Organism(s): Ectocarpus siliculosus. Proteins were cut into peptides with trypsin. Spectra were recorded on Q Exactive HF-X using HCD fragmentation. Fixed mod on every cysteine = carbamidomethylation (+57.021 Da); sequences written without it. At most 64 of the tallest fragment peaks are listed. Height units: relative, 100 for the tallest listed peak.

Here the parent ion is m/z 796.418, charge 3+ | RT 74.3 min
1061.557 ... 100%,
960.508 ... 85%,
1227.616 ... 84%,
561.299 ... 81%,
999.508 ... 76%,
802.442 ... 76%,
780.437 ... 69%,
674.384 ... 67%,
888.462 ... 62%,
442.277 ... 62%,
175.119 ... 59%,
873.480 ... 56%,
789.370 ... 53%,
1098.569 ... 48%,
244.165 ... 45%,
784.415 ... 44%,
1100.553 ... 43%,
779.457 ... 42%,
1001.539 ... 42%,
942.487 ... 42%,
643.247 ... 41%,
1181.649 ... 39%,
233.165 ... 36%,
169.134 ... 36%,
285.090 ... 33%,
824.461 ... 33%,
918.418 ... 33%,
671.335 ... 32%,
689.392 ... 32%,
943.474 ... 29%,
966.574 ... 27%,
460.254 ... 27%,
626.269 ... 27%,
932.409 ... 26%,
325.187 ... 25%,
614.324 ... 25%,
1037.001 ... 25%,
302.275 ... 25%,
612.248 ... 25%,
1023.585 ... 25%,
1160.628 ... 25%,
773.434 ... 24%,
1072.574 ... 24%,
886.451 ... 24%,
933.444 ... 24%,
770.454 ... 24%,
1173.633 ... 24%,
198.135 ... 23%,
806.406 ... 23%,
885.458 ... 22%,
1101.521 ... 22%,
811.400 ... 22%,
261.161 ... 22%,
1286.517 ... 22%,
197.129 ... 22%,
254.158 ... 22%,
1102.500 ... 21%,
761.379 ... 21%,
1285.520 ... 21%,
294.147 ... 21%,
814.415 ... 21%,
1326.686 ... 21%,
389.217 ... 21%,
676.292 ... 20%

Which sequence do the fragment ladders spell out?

Precursor neutral mass is 2386.232 Da (m/z 796.418, charge state 3+).

Start at 19.018 (water plus a proton) and follow the y series from the C-terminus:
y1 175.119: +156.101 = R
y3 389.217: +214.098 = a gap that fits D + V (order open)
y4 460.254: +71.037 = A
y5 561.299: +101.045 = T
y6 674.384: +113.085 = L/I
y7 802.442: +128.058 = Q
y8 873.480: +71.038 = A
y9 960.508: +87.028 = S
y10 1061.557: +101.049 = T
y11 1160.628: +99.071 = V
Delta (MH+ - last y): 1226.61 = a stretch that the mass alone does not identify

b series, read from the N-terminus, beginning at a proton (1.007):
b? 671.335: +670.328 = a stretch that the mass alone does not identify
b? 784.415: +113.080 = L/I
b? 885.458: +101.043 = T
b? 942.487: +57.029 = G
b? 999.508: +57.021 = G
b? 1098.569: +99.061 = V
b? 1227.616: +129.047 = E
b? 1326.686: +99.070 = V

Putting the steps together: (670.328 Da)LTGGVEVTSAQLTA(214.098 Da)R. This is not a full sequence. Each L may be isoleucine.

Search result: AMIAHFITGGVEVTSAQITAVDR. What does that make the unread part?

AMIAHF weighs 670.326, for the gap of 670.328.
VD weighs 214.095, for the gap of 214.098.
Its calculated mass is 2386.231 Da, and the precursor gives 2386.232.

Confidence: high
Peak labels: 1061.557 (y10), 960.508 (y9), 1227.616 (b12), 561.299 (y5), 999.508 (b10), 802.442 (y7), 674.384 (y6), 175.119 (y1), 873.480 (y8), 1098.569 (b11), 784.415 (b7), 942.487 (b9), 233.165 (int(FI-CO)), 671.335 (b6), 460.254 (y4), 1160.628 (y11), 885.458 (b8), 261.161 (int(FI)), 1326.686 (b13), 389.217 (y3)